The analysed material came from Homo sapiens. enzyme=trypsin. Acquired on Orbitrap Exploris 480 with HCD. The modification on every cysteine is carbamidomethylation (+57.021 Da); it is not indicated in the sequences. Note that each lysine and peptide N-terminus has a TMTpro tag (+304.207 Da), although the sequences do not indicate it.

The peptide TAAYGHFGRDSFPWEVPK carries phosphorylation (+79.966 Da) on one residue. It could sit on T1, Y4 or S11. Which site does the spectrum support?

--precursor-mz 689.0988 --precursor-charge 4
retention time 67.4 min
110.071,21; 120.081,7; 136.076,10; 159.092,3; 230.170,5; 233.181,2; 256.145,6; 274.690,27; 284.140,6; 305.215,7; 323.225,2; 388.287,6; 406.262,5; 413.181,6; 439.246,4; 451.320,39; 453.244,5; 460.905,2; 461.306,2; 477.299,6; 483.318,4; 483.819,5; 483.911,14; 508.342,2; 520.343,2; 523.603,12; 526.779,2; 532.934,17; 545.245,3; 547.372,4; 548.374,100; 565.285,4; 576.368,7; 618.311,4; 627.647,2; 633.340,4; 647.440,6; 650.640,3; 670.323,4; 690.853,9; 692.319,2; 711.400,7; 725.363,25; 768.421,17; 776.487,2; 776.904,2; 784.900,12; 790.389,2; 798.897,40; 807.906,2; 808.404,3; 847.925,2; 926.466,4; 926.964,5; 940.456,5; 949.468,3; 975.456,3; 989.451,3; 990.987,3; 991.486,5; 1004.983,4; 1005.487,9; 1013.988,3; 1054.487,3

Site = S11; peptide = TAAYGHFGRDS[Phospho]FPWEVPK. It is S11, and not Y4, that fits b10++ at 690.853, b4 at 711.400 and b5 at 768.421. The signal assigned to b10++ at 690.853, b4 at 711.400 and b5 at 768.421 is compatible with S11 and not with T1.

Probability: 0.99
Peak labels: 110.071 is imm H; 120.081 is imm F; 136.076 is imm Y; 159.092 is imm W; 256.145 is int PW-CO; 274.690 is y2++; 284.140 is int PW; 305.215 is tag ion; 406.262 is b1; 413.181 is int PWE; 451.320 is y1; 453.244 is b6++; 460.905 is b10+++; 477.299 is b2; 520.343 is a3; 526.779 is b7++; 548.374 is y2; 633.340 is b9++; 647.440 is y3; 690.853 is b10++; 711.400 is b4; 725.363 is b11-H3PO4++; 768.421 is b5; 776.487 is y4; 798.897 is b12-H3PO4++; 940.456 is b14-H3PO4++; 989.451 is b14++; 1004.983 is b15-H3PO4++; 1005.487 is b15-H3PO4++ isotope